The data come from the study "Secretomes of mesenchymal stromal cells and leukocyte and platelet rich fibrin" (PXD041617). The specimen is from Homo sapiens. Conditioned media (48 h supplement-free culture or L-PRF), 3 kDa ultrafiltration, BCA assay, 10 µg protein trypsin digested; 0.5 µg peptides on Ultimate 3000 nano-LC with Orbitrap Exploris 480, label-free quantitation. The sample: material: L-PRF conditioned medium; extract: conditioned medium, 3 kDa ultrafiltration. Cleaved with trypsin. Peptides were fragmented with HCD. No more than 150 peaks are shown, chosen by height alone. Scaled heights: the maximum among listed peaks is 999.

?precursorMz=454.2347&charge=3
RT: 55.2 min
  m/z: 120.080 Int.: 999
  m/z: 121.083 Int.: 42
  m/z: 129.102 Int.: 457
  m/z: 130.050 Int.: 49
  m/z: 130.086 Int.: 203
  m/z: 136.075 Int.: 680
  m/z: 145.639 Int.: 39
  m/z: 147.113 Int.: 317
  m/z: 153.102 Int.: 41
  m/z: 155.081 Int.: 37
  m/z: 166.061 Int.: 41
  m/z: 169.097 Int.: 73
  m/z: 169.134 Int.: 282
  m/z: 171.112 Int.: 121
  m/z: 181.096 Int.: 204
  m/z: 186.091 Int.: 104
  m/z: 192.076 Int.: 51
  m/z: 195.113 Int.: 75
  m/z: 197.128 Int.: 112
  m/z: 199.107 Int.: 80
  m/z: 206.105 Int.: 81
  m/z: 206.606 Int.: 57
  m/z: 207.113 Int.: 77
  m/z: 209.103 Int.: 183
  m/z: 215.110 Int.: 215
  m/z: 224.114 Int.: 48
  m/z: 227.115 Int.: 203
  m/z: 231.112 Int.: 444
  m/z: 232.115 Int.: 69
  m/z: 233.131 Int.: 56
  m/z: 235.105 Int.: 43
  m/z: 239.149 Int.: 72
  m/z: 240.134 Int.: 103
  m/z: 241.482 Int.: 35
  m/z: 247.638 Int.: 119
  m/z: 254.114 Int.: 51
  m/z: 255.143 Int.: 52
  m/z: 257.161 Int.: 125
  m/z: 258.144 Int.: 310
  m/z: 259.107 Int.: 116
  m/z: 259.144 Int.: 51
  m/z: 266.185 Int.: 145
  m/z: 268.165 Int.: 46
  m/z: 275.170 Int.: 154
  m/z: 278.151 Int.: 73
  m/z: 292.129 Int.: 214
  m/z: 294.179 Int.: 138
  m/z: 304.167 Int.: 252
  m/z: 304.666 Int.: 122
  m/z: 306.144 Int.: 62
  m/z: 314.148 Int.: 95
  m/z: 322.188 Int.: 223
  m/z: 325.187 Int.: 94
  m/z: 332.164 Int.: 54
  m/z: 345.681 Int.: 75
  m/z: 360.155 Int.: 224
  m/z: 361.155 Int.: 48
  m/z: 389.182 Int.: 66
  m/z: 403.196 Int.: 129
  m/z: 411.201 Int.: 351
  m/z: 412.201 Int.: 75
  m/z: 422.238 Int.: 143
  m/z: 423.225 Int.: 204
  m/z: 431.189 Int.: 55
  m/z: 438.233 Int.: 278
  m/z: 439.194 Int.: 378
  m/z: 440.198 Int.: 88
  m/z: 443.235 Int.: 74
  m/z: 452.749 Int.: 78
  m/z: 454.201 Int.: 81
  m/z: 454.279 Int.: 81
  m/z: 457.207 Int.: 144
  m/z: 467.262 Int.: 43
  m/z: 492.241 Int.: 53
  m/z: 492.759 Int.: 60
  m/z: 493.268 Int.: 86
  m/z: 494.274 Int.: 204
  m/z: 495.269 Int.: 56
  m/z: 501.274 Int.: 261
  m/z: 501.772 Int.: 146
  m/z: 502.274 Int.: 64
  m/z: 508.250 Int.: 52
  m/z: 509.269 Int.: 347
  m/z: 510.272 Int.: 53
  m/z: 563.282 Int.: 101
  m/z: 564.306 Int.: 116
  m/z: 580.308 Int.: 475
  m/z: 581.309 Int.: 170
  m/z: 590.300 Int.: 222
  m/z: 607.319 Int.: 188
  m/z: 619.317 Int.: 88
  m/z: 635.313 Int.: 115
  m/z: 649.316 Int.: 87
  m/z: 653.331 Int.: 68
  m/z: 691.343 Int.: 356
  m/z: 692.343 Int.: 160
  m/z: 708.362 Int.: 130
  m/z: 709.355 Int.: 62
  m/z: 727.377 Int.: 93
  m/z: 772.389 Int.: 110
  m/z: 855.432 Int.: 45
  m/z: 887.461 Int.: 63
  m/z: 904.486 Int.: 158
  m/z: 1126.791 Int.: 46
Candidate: [Glu->pyro-Glu]-EFTPPVQAAYQK - likely
Precursor neutral mass: 1359.682 Da
Fragment ions:
120.080 → imm. F
136.075 → imm. Y
580.308 → y5
129.102 → y1-H2O
231.112 → a2
439.194 → b4-H2O
691.343 → y6-NH3
509.269 → y4
147.113 → y1
258.144 → y2-NH3
169.134 → int(PV-CO)
438.233 → y3
501.274 → y9 2+
360.155 → b3
292.129 → int(YQ)
181.096 → int(TP-H2O)
130.086 → y1-NH3
581.309 → y5 13C
692.343 → y6-NH3 13C
904.486 → y8
275.170 → y2
501.772 → y9 2+ 13C
457.207 → b4
422.238 → int(PPVQ)
294.179 → int(PPV)
708.362 → y6
257.161 → y2-H2O
171.112 → int(TP-CO)
259.107 → b2
635.313 → b6-H2O
197.128 → int(PV)
563.282 → y5-NH3
325.187 → int(PVQ)
440.198 → b4-H2O 13C
199.107 → int(TP)
207.113 → int(AY-CO)
195.113 → int(PP)
232.115 → a2 13C
653.331 → b6
502.274 → y9 2+ 13C2
887.461 → y8-NH3
306.144 → int(AAY)
492.759 → y9-NH3 2+
332.164 → a3
492.241 → y4-NH3
510.272 → y4 13C
255.143 → y4 2+
361.155 → b3 13C
467.262 → int(PVQAA)
235.105 → int(AY)
121.083 → imm. F 13C